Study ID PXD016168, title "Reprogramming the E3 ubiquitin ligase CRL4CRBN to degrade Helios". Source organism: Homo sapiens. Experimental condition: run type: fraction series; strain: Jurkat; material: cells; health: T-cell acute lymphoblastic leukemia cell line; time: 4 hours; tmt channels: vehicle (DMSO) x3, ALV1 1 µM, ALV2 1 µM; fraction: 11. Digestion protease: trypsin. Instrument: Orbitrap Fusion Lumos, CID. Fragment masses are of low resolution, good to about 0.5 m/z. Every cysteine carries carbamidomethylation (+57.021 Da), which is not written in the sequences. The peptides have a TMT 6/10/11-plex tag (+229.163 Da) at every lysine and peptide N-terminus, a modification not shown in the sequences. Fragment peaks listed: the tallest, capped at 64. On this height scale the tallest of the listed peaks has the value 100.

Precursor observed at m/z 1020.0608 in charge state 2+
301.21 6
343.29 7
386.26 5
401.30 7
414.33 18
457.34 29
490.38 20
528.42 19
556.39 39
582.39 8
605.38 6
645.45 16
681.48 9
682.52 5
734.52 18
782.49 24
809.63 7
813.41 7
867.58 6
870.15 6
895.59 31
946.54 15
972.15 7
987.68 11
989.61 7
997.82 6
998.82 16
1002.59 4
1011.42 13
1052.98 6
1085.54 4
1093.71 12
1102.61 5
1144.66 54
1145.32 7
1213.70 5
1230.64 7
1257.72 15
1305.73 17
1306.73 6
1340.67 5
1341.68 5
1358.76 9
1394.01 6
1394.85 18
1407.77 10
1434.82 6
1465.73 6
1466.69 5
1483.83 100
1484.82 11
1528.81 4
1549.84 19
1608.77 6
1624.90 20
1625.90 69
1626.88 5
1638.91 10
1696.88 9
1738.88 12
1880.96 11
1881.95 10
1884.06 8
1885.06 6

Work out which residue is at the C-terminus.
K, lysine.

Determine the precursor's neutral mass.
Evaluating 2 × (m/z − 1.00728) gives 2038.107 Da.

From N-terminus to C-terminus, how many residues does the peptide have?
The peptide is 14 residues long.

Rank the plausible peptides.
1. INVPELPTPDEDNK (99%)

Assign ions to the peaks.
1483.83 y11, 1144.66 y8, 556.39 b3, 895.59 b6, 457.34 b2, 782.49 b5, 490.38 y2, 528.42 a3, 1549.84 b12, 734.52 y4, 1305.73 b10, 1257.72 y9, 946.54 y6, 1011.42 precursor-H2O 2+, 1093.71 b8, 1484.82 y11 M+1, 1696.88 y13, 343.29 b1, 1465.73 y11-H2O, 605.38 y3, 867.58 a6, 1434.82 b11, 1306.73 b10 M+1